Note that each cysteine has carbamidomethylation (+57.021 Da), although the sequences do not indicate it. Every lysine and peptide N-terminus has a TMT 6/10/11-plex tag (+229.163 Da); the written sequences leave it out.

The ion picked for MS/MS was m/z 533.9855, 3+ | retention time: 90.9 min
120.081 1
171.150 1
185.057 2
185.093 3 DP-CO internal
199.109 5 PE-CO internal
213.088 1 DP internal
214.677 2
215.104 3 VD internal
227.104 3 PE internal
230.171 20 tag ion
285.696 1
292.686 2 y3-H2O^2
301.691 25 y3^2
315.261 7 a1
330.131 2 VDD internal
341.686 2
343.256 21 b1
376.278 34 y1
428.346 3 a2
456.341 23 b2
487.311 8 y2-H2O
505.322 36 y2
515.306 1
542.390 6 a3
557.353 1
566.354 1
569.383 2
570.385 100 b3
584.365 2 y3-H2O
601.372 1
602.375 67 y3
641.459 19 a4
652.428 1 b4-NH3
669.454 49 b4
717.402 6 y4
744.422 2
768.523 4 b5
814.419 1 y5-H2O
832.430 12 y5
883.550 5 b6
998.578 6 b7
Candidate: LINVVDDPEK [0.99]
Mods: only the fixed ones
Formula: C66[13C]8H124N14[15N]2O22
Theoretical neutral mass: 1598.9285 Da
Intensity explained: 96%
Precursor neutral mass: 1598.935 Da
Stretches of unproven order: none

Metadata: Source species: Desulfitobacterium hafniense DCB-2. Sample details: strain: DCB-2; material: cells; extract: OFF-Gel peptide fraction; fraction: 01. Protease used: trypsin. Run on Orbitrap Fusion Lumos, fragmented with HCD.